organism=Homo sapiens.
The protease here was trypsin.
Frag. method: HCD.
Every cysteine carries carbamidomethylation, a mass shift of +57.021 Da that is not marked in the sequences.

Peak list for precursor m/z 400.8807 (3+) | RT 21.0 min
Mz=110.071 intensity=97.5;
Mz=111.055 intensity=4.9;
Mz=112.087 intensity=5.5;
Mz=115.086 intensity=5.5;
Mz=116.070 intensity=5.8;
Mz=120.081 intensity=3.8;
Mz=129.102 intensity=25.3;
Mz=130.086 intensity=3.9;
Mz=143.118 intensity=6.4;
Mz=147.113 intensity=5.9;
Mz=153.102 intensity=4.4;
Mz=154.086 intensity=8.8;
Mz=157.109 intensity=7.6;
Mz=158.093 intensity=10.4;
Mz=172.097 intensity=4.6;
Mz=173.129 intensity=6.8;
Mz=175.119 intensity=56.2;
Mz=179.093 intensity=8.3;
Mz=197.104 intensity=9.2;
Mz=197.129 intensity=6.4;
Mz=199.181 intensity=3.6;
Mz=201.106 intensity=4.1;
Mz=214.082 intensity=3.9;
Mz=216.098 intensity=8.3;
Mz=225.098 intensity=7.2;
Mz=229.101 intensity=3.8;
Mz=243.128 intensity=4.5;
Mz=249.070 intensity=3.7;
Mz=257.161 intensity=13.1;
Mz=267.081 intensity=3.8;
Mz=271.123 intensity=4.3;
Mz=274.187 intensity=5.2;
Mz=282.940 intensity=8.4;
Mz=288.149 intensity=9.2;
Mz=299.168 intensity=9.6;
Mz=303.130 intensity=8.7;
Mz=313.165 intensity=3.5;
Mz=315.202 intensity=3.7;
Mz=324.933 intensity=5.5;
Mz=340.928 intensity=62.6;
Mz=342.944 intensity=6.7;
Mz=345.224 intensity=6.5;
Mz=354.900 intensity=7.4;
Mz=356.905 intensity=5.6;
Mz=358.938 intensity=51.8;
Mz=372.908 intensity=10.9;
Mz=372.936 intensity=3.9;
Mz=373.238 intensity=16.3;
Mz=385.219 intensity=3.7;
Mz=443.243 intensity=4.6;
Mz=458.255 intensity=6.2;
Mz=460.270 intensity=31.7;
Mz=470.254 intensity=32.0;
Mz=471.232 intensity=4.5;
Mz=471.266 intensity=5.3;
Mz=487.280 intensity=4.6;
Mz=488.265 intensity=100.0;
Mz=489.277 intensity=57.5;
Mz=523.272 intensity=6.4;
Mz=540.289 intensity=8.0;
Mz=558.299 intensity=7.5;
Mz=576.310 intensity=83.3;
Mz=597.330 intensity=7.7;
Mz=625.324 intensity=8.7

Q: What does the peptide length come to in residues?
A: 11 amino acid residues.

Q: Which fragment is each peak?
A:
immonium H	110.071
immonium R-NH3	112.087
y1-H2O	157.109
y1-NH3	158.093
y1	175.119
internal-SH-CO	197.104
internal-SGA	216.098
internal-SH	225.098
y2-NH3	257.161
b2-NH3	271.123
y2	274.187
b2	288.149
internal-SSGA	303.130
b5(2+)	313.165
y3	345.224
a3	373.238
y4-NH3	385.219
a4	460.270
b4-H2O	470.254
y5-H2O	471.266
b4	488.265
y5	489.277
y6-H2O	558.299
y6	576.310
a5	597.330
b5	625.324

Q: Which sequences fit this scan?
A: RMLSHSSGAVR, 0.99

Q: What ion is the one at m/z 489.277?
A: The signal at m/z 489.277 is annotated y5: the last 5 residues (SGAVR), charge 1+.

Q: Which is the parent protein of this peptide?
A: Protein FAM234A (FAM234A, Q9H0X4), residues 319 to 329.

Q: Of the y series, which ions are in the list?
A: y1, y2, y3, y5 and y6.

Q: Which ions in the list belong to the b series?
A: b2, b4 and b5.